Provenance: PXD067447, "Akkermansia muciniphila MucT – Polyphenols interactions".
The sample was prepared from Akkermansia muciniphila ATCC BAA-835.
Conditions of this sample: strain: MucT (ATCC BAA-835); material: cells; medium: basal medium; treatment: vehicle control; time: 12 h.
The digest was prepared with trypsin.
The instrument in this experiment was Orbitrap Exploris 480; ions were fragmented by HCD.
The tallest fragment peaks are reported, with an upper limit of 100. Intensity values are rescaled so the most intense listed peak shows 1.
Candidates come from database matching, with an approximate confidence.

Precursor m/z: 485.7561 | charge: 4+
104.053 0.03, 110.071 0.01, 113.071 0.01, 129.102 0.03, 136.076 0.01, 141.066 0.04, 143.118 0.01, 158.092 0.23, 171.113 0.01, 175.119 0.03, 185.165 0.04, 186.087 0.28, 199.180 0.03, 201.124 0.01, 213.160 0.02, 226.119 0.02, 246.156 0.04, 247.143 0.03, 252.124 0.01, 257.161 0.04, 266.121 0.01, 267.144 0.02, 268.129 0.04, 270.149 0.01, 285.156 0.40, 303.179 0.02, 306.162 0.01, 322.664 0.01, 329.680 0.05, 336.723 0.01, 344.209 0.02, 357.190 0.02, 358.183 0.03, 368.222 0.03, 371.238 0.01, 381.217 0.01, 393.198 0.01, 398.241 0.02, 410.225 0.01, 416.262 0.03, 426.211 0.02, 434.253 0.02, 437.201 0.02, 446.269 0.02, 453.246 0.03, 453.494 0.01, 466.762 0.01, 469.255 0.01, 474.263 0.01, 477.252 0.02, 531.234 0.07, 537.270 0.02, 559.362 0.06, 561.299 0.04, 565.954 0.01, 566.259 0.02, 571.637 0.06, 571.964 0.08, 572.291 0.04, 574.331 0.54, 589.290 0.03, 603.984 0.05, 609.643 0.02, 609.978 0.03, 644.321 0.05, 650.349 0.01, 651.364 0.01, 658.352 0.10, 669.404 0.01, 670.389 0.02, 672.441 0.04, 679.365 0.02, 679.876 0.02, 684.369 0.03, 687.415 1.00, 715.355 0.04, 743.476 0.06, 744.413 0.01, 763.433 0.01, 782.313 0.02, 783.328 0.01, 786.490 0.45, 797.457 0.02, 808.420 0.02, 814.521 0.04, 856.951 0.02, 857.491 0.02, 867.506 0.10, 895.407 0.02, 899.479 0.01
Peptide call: LIWRGHPGKLSEEMMR
ID confidence: fairly high, 90%
PTMs: none
Monoisotopic mass: 1938.9920 Da
Error: +1.7 ppm
Matched intensity: 10%
Cleavages seen: 7 of 15
Protein: Redoxin domain protein (Amuc_0260, B2UMF4)
Location: 165-180
Neutral mass: 1938.995 Da
Order not shown by the fragments: I2-H6, P7-K9, S11-E13
Identified fragments:
158.092  y1-NH3
175.119  y1
104.053  immonium M
199.180  a2
609.978  y15^3 iso1
589.290  y10^2
782.313  y6
679.365  b12-NH3^2
437.201  y3
895.407  y7
609.643  y15^3
763.433  b6
306.162  y2
110.071  immonium H
393.198  y10^3
Apparently also in the isolation window: VKDQVNLPSIDAR [z=3] - y2 246.156, y5 561.299, y6 658.352, b6 684.369, b7 797.457